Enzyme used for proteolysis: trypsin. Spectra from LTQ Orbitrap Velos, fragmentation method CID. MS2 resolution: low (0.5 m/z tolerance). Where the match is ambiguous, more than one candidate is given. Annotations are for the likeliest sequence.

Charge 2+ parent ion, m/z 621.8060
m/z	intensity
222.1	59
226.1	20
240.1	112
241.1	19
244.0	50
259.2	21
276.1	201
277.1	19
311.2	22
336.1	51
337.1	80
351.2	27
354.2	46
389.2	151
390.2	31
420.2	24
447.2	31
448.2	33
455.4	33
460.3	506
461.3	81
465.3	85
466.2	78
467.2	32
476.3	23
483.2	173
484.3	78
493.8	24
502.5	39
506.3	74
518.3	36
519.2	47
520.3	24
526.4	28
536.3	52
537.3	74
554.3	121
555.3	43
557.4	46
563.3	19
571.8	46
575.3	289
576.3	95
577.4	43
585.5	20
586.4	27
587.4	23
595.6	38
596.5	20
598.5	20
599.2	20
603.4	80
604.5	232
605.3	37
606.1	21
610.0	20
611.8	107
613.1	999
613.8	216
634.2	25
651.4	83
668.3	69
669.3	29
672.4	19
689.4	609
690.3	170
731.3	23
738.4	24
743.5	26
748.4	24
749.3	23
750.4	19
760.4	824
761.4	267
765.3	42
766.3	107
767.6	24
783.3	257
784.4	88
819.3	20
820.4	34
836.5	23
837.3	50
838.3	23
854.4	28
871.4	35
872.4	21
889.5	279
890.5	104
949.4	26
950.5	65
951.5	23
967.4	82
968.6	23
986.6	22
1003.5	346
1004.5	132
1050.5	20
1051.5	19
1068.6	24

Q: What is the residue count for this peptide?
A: 11 residues in total.

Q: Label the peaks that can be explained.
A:
mz,ion
276.1,y2 +TR
389.2,y3 +I
460.3,y4 +A
575.3,y5 +D
689.4,y6 +N
760.4,y7 +A
889.5,y8 +E
1003.5,y9 +N
240.1,b2 +(-17.03)-QK
354.2,b3 +N
483.2,b4 +E
554.3,b5 +A
668.3,b6 +N
783.3,b7 +D
854.4,b8 +A
967.4,b9 +I
1068.6,b10 +T
871.4,y8-18
222.1,b2-18
336.1,b3-18
337.1,b3-17
465.3,b4-18
536.3,b5-18
537.3,b5-17
651.4,b6-17
765.3,b7-18
766.3,b7-17
837.3,b8-17
949.4,b9-18
613.1,parent-18^2
613.8,parent-17^2
390.2,y3 isotope
461.3,y4 isotope
555.3,b5 isotope
576.3,y5 isotope
669.3,b6 isotope
690.3,y6 isotope
761.4,y7 isotope
784.4,b7 isotope
838.3,b8-17 isotope
890.5,y8 isotope
968.6,b9 isotope
1004.5,y9 isotope

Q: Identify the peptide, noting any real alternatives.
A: (-17.03)-QKNEANDAITR - 0.99

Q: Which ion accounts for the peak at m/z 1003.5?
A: The m/z 1003.5 peak is y9, meaning the last 9 residues (NEANDAITR), charge 1+.

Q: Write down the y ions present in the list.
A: y2, y3, y4, y5, y6, y7, y8 and y9.

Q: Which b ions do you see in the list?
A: b2, b3, b4, b5, b6, b7, b8, b9 and b10.

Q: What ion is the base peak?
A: At m/z 613.1 the ion is parent-18^2, which denotes the whole peptide after loss of water.